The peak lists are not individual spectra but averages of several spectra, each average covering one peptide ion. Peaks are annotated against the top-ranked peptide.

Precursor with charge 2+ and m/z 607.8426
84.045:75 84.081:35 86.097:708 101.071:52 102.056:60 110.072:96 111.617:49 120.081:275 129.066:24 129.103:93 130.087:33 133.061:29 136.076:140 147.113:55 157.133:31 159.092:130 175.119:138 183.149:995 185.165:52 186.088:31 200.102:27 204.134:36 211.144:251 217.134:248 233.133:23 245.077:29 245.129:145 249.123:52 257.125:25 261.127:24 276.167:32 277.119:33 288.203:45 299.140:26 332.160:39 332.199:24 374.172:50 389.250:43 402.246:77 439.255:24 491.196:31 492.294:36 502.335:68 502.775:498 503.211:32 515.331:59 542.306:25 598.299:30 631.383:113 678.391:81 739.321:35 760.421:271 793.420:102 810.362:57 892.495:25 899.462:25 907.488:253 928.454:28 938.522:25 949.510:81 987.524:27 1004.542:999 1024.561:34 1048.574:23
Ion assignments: [(84.045, "imm E-H2O"), (86.097, "imm L/I"), (102.056, "imm E"), (120.081, "imm F"), (175.119, "y1"), (183.149, "a2"), (211.144, "b2"), (217.134, "internal PF-CO"), (245.129, "internal PF"), (249.123, "internal FE-CO"), (276.167, "y2"), (277.119, "internal FE"), (374.172, "internal PFE"), (389.250, "y3"), (502.335, "y4"), (502.775, "y8 2+"), (503.211, "internal PFEE"), (631.383, "y5"), (760.421, "y6"), (907.488, "y7"), (987.524, "y8-NH3"), (1004.542, "y8")]
Match: PIPFEELLTR
Confidence: 0.99
Not ruled out: n/a
Modifications: none
Formula: C57H91N13O16
Bond coverage: 8 of 9
Protein match: Putative oxidoreductase YgfK (ygfK, Q46811)
Location: 7-16
Stretches of unproven order: P1-I2

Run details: Species sampled: Escherichia coli. Fragmentation by HCD.